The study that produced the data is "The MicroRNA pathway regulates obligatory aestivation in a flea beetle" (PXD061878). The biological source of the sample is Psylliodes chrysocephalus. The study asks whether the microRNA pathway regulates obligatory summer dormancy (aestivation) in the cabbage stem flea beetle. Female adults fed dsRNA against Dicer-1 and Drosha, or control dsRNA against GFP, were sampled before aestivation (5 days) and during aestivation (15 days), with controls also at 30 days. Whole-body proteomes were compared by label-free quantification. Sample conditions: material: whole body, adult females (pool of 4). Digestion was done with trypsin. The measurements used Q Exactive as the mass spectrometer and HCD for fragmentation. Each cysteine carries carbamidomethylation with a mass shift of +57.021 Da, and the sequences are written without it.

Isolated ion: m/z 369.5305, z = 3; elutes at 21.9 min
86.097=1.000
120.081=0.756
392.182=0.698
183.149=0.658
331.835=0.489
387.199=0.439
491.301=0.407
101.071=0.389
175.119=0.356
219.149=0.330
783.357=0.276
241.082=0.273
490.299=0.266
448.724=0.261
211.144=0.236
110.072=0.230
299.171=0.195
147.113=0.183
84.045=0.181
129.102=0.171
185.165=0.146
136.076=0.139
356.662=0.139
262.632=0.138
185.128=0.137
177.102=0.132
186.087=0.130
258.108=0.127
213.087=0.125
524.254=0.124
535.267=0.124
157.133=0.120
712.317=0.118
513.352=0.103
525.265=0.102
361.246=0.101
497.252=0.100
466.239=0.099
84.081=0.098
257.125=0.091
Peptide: LPIAGMHPDR
Match confidence: 99%
Modified residues: none | Molecular formula: C48H79N15O13S | Monoisotopic mass: 1105.5702 Da | Share of listed intensity explained: 55% | Cleavages seen: 7 of 9 | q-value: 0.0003 | Protein match: NADP-dependent oxidoreductase domain-containing protein (PSYICH_LOCUS2751, A0A9P0G968) | Species: Psylliodes chrysocephalus | Observed mass: 1105.570 Da | Residues the ladder does not order: G5-M6, P8-D9
Annotated peaks: 86.097: Imm-L/I; 110.072: Imm-H; 157.133: int. IA-CO; 175.119: y1; 183.149: a2; 185.128: int. IA; 211.144: b2; 213.087: int. PD; 262.632: y4^2+; 331.835: y9^3+; 356.662: y6^2+; 387.199: y3; 392.182: y7^2+; 448.724: y8^2+; 497.252: y9^2+; 524.254: y4; 712.317: y6; 783.357: y7